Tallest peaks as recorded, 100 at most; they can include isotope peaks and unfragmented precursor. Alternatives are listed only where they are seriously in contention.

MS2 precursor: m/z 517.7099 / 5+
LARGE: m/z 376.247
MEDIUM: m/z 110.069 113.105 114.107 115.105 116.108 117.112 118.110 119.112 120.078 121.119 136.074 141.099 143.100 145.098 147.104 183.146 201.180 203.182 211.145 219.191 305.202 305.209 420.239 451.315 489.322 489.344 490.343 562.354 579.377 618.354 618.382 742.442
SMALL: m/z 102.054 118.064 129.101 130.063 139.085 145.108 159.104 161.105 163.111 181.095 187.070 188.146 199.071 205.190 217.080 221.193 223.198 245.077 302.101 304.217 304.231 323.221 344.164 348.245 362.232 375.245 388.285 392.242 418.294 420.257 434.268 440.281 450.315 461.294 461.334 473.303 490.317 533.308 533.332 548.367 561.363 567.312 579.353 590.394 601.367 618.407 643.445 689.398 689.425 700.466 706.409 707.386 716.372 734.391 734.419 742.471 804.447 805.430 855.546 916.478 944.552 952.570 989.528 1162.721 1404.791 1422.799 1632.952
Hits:
- [iTRAQ8plex]-AIEAN[Deamidated]EGK[iTRAQ8plex]PLPLYQK[iTRAQ8plex], likely, 80%
- [iTRAQ8plex]-AIEANEGK[iTRAQ8plex]PLPLYQK[iTRAQ8plex] via the M+1 peak, unlikely, 15%
Either deamidation, or the instrument picked a heavier isotope.
Peak identities for the leading candidate: [(451.315, "y_1"), (579.377, "y_2"), (742.442, "y_3"), (952.570, "y_5"), (533.332, "y_6^2+"), (1162.721, "y_7"), (376.247, "b_1"), (618.382, "b_3"), (689.425, "b_4"), (804.447, "b_5"), (1422.799, "b_8"), (1632.952, "b_10"), (561.363, "y_2-H2O"), (562.354, "y_2-NH3"), (1404.791, "b_8-H2O"), (461.334, "a_2"), (302.101, "internal-N[Deamidated]EG"), (643.445, "internal-K[iTRAQ8plex]PL"), (700.466, "internal-GK[iTRAQ8plex]PL"), (102.054, "imm. E"), (136.074, "imm. Y"), (113.105, "tag reporter"), (114.107, "tag reporter"), (115.105, "tag reporter"), (116.108, "tag reporter"), (117.112, "tag reporter"), (118.110, "tag reporter"), (119.112, "tag reporter"), (121.119, "tag reporter")]

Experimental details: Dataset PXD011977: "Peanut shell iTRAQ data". Source organism: Arachis hypogaea. Sample conditions: run type: fraction series; material: shell; extract: high-pH reversed-phase peptide fraction; itraq channels: mixed treatment conditions. Proteolysis: trypsin. For these measurements the instrument was TripleTOF 5600.